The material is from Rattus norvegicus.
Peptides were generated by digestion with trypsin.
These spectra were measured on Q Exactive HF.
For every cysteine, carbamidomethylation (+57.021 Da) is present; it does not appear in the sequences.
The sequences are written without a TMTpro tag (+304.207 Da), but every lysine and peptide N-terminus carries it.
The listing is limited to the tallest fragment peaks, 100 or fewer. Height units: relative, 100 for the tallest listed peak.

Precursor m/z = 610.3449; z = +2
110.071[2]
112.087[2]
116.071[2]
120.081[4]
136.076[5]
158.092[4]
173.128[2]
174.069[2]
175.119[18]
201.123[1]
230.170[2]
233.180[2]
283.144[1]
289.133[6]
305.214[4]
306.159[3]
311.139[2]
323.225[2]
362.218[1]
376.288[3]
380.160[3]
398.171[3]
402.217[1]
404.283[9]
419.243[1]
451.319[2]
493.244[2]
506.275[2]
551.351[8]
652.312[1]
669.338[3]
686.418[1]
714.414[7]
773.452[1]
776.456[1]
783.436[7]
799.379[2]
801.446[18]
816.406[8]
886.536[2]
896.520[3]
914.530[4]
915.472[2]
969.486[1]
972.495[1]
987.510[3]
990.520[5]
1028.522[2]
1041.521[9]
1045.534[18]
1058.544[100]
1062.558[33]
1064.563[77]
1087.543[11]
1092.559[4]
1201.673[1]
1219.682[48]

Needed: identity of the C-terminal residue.
R (arginine).

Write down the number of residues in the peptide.
Length: 7 residues.

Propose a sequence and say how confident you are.
1. VFYSIMR (confidence 99%)

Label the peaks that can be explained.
{"y1": 175.119, "y2": 306.159, "y3": 419.243, "y4": 506.275, "y5": 669.338, "y6": 816.406, "b1": 404.283, "b2": 551.351, "b3": 714.414, "b4": 801.446, "b5": 914.530, "y1-NH3": 158.092, "y2-NH3": 289.133, "y3-NH3": 402.217, "y5-NH3": 652.312, "y6-NH3": 799.379, "b4-H2O": 783.436, "b5-H2O": 896.520, "a1": 376.288, "a3": 686.418, "a4": 773.452, "a5": 886.536, "prec": 1219.682, "int FYS-H2O": 380.160, "int FYS": 398.171, "imm(R-NH3)": 112.087, "imm(F)": 120.081, "imm(Y)": 136.076, "cleaved tag": 305.214}

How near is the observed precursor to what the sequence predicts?
By calculation the m/z is 610.3451, which means an error of -0.3 ppm.